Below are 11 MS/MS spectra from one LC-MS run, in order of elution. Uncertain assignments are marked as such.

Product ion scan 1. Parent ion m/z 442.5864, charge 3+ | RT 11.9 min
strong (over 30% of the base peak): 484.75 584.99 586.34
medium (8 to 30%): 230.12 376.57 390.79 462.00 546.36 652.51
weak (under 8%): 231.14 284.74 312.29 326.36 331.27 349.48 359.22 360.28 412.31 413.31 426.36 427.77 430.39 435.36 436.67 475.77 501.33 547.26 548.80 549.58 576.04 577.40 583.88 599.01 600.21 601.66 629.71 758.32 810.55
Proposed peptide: [+229.1629]-EAAQEAVK[+229.1629] and a sodium ion in place of a proton (+21.982 Da), position not fixed by the fragments (strong)
Ion assignments: y(1) 376.57, y(3) 546.36, y(7)++ 484.75, b(1) 359.22, b(5)++ 390.79, b(6)++ 426.36, b(2)-H2O 412.31, b(1) 13C 360.28, b(2)-H2O 13C 413.31, y(3) 13C 547.26

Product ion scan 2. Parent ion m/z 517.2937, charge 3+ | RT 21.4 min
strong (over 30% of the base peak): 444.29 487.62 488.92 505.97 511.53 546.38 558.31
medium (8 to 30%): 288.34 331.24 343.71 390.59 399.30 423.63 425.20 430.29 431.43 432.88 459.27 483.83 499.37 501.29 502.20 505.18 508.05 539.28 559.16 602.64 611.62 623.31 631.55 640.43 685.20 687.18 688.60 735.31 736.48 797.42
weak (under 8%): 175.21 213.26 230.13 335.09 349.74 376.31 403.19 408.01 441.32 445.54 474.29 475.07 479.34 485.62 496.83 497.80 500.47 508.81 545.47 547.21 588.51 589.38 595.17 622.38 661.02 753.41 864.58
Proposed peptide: [+229.1629]-TLNQQ[-17.0265]LTNHIR (weak) or [+229.1629]-TLNQ[-17.0265]QLTNHIR (very weak)
The site of the modification is ambiguous.
Ion assignments, assuming the first: y(1) 175.21, y(2) 288.34, y(3) 425.20, y(3)++ 213.26, y(4) 539.28, y(5) 640.43, y(6) 753.41, y(7) 864.58, y(7)++ 432.88, y(8)++ 496.83, b(1) 331.24, b(2) 444.29, b(3) 558.31, b(5) 797.42, b(5)++ 399.30, b(10)++ 688.60, y(5)-H2O 622.38, precursor-H2O+++ 511.53, b(3) 13C 559.16

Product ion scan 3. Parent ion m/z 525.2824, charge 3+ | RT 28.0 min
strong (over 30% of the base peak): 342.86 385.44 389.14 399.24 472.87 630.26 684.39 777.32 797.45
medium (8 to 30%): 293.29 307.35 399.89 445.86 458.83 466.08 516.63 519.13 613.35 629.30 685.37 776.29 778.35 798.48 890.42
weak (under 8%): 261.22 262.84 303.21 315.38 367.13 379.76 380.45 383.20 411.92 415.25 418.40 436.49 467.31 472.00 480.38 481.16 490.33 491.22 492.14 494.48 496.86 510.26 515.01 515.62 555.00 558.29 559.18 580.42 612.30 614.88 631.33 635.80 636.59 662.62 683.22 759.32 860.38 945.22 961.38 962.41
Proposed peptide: [+229.1629]-HVFAIFN[-17.0265]TEQR (weak) or [+229.1629]-HVFAIFNTEQ[-17.0265]R (very weak)
The site of the modification is ambiguous.
Ion assignments, assuming the first: y(2) 303.21, y(5) 630.26, y(6) 777.32, y(6)++ 389.14, y(7) 890.42, y(7)++ 445.86, y(8) 961.38, b(1) 367.13, b(3) 613.35, b(4) 684.39, b(4)++ 342.86, b(5) 797.45, b(5)++ 399.24, b(6)++ 472.87, y(5)-H2O 612.30, b(3)++ or y(5)-NH3++ 307.35, y(5) 13C 631.33, b(4) 13C 685.37, y(6) 13C 778.35, b(5) 13C 798.48, y(8) 13C 962.41

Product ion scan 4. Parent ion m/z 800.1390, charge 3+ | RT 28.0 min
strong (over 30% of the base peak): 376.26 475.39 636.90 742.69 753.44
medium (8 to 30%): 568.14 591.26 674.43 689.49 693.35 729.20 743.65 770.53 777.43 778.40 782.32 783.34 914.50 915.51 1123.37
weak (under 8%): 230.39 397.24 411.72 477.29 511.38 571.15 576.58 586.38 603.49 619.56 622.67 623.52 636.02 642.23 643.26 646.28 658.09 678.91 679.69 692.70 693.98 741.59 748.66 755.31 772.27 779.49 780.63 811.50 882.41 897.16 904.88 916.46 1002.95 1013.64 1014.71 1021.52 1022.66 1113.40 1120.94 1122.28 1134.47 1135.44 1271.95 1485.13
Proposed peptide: [+229.1629]-K[+229.1629]YAAELHLVHWNTK[+229.1629] as its M+1 isotope (very strong)
Calculated monoisotopic mass: 2396.3937 Da
Stretches of unproven order: K1-A4, H7-L8
Ion assignments: y(1) 376.26, y(2) 477.29, y(3) 591.26, y(4) 777.43, y(5) 914.50, y(6) 1013.64, y(10)++ 753.44, b(5) 1021.52, b(5)++ 511.38, b(6)++ 568.14, b(8)++ 693.35, b(9)++ 742.69

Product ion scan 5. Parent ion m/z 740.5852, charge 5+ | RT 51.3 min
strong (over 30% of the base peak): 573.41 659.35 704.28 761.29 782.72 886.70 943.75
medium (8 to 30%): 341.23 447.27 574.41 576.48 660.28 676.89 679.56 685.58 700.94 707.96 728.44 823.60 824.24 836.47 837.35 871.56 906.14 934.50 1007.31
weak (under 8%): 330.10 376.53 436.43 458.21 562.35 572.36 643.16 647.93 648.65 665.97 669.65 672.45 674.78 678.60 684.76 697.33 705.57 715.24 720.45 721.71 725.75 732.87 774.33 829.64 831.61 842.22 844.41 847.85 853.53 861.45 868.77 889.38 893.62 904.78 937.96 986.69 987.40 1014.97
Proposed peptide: unidentified

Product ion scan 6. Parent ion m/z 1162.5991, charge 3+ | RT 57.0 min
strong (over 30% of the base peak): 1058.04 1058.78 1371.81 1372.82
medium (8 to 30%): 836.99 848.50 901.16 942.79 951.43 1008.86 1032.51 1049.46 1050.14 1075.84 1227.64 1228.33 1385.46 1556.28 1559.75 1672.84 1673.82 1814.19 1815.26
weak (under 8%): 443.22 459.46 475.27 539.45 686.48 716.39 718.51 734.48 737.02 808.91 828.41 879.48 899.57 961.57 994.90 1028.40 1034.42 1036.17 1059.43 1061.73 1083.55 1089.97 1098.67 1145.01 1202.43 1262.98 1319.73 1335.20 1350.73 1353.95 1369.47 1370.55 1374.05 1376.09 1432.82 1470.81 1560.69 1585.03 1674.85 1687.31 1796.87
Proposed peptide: HTHVQDGEAGGITQQIGATNVPLEAINEQTK[+229.1629] (very strong)
Calculated monoisotopic mass: 3484.7749 Da
Precursor mass error: +0.2 ppm
Stretches of unproven order: H1-V4, Q5-D6, G7-G10, G11-Q14, G17-A18, P22-A25, E28-K31
Ion assignments: y(4) 734.48, y(5) 848.50, y(6) 961.57, y(10) 1371.81, y(10)++ 686.48, y(11) 1470.81, y(12) 1585.03, y(15) 1814.19, y(17)++ 1028.40, b(4) 475.27, b(6) 718.51, b(10) 1032.51, b(15) 1559.75, b(16) 1672.84, b(16)++ 836.99, b(18)++ 901.16, b(19)++ 951.43, b(20)++ 1008.86, b(21)++ 1058.04, b(26)++ 1319.73, b(19)-H2O++ or b(19)-NH3++ 942.79, b(21)-H2O++ or b(21)-NH3++ 1049.46, b(24)++ or y(21)++ 1227.64, y(10) 13C 1372.82, b(15) 13C 1560.69, b(16) 13C 1673.82, y(15) 13C 1815.26

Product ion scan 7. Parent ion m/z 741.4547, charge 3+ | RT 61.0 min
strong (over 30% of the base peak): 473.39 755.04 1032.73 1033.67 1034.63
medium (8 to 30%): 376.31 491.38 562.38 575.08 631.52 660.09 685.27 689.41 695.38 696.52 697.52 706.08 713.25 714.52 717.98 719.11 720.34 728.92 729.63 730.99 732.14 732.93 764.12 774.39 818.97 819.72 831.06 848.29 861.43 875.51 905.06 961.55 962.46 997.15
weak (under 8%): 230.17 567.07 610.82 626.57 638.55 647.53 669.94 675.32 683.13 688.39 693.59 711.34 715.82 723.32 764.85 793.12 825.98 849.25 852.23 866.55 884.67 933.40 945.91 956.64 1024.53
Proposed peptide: [+229.1629]-AIIK[+229.1629]PQYVDQIPK[+229.1629] plus a sodium ion in place of a proton (+21.982 Da), site not determined (strong)
Ion assignments: y(1) 376.31, y(2) 473.39, y(4) 714.52, y(9)++ 669.94, y(11)++ 905.06, y(12)++ 961.55, b(4) 884.67, b(5)++ 491.38, b(9)++ 755.04, b(10)++ 818.97, b(11)++ 875.51, y(4)-H2O 696.52, y(4)-NH3 697.52

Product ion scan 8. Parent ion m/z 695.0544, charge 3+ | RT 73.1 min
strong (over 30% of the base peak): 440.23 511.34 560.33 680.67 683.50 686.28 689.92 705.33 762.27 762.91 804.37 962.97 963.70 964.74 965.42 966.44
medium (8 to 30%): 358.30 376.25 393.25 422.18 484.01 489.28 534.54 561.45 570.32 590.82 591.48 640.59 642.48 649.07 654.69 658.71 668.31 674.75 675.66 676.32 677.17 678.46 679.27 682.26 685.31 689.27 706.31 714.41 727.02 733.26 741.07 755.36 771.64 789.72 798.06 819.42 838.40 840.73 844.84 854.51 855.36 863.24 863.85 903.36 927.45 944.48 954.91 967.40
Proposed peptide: [+229.1629]-QMTDVVLTPATDALK[+229.1629] plus a sodium ion in place of a proton (+21.982 Da), site not determined (strong)
Protein match: Nuclear pore complex protein Nup93 (Nup93, Q8BJ71)
Protein positions: 229-243
Ion assignments: y(1) 376.25, y(2) 489.28, y(3) 560.33, y(7)++ 484.01, y(8)++ 534.54, y(9)++ 590.82, y(10)++ 640.59, y(11)++ 689.92, b(4) 705.33, b(5) 804.37, b(6) 903.36, b(12)++ 762.27, y(13)++ or b(13)++ 798.06, b(14)++ or y(14)-H2O++ 854.51, y(3) 13C 561.45, b(4) 13C 706.31

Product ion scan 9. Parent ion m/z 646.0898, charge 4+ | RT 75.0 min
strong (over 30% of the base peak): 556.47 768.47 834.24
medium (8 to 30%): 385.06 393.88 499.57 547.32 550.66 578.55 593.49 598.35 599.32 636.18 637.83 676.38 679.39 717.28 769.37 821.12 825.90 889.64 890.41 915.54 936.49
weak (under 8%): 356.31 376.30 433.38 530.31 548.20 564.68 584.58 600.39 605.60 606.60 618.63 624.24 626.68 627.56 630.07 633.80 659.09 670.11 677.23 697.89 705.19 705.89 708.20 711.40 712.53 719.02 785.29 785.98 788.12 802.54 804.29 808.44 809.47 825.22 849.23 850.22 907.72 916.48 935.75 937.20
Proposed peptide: unassigned

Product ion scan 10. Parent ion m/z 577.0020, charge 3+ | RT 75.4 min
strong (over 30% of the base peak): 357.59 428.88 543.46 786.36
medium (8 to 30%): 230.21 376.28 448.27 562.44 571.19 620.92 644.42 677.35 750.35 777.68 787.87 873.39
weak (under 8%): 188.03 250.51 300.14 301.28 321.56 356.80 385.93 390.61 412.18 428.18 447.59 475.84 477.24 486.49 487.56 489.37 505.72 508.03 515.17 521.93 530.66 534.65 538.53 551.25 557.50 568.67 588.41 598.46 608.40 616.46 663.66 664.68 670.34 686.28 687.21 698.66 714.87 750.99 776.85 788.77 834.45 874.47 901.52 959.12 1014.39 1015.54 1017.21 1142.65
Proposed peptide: [+229.1629]-ATLENDFVVLK[+229.1629], carrying a sodium ion in place of a proton (+21.982 Da) at an undetermined site (strong)
Protein match: Keratin, type II cytoskeletal 78 (KRT78, Q8N1N4)
Protein positions: 209-219
Ion assignments: y(1) 376.28, y(2) 489.37, y(3) 588.41, y(5) 834.45, y(7)++ 543.46, y(10)++ 714.87, b(4) 644.42, b(6)++ 448.27, b(7)++ 521.93, b(9)++ 620.92, b(10)++ 677.35, b(8)-H2O++ 562.44

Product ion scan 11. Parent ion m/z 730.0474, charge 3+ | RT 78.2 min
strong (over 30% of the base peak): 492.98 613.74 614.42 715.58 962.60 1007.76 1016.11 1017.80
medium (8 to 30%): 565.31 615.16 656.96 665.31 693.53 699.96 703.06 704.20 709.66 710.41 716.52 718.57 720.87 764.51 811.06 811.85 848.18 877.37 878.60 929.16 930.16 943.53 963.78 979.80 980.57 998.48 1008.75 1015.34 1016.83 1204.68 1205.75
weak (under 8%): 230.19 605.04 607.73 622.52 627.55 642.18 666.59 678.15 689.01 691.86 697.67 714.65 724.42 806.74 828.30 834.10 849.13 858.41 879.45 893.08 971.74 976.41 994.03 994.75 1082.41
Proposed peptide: [+229.1629]-TYGNVLVLDGVIQC[+57.0215]TER + a sodium ion in place of a proton (+21.982 Da) (site open) (strong)
Ion assignments: y(4) 565.31, y(5) 693.53, y(8) 962.60, y(15)++ 848.18, b(4) 665.31, b(5) 764.51, b(9)++ 613.74, b(16)++ 1007.76, b(9)-H2O++ 605.04, precursor-H2O+++ 724.42, y(8) 13C 963.78

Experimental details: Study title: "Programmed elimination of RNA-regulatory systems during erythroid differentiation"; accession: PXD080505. Species in the dataset: Homo sapiens and Mus musculus. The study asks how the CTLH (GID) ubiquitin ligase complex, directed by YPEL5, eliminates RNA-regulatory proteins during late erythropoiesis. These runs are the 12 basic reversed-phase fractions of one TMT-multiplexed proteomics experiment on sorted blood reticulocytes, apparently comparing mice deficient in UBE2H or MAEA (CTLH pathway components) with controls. Sample details: material: sorted blood reticulocytes; method: TMT multiplexed, SPS-MS3 with FAIMS; fraction: BPRP fraction 07. Protein digestion was performed with trypsin. The fragmentation method was CID. The fragment scans are low resolution (about ±0.5 m/z).